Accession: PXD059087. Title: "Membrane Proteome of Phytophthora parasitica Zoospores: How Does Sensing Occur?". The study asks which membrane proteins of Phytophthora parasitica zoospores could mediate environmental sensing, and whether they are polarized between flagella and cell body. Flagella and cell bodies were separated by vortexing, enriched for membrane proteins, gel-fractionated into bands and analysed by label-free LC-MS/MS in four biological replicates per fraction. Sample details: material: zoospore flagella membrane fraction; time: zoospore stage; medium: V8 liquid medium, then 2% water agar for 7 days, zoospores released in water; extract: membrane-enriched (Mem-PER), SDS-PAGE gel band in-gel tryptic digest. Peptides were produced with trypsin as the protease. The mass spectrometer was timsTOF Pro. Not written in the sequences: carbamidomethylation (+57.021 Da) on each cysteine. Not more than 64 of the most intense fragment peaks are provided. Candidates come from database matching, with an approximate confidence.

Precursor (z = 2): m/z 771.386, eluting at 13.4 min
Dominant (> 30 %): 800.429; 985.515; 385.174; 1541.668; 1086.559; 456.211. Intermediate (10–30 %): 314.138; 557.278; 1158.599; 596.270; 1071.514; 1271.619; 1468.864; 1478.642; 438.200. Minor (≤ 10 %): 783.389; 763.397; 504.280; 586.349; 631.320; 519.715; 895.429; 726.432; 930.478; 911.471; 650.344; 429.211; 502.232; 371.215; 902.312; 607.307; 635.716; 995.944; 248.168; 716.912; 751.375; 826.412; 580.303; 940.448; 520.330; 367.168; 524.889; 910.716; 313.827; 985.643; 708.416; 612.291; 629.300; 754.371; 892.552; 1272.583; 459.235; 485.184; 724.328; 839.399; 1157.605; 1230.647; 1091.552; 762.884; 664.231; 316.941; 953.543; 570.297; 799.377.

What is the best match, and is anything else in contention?
1) [Acetyl]-AEAAATGQPQAAANTK (prob. 99%)

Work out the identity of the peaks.
314.138 is b3; 367.168 is b4-H2O; 385.174 is b4; 438.200 is b5-H2O; 456.211 is b5; 504.280 is y5; 570.297 is y12-H2O(2+); 596.270 is b7-H2O; 650.344 is y14(2+); 724.328 is b8-H2O; 762.884 is parent-NH3(2+); 800.429 is y8; 839.399 is b9; 911.471 is y9-NH3; 985.515 is y10; 1086.559 is y11; 1157.605 is y12

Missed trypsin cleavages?
Missed cleavages: none.

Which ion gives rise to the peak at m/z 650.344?
m/z: 650.344 | Ion: y14(2+) | Description: the last 14 residues (AAATGQPQAAANTK), charge 2+

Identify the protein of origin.
Xaa-Pro dipeptidyl-peptidase C-terminal domain-containing protein (AM588_10001693, A0A0W8CVK5), residues 2 to 17; the same sequence is also encoded elsewhere (other genes: 3).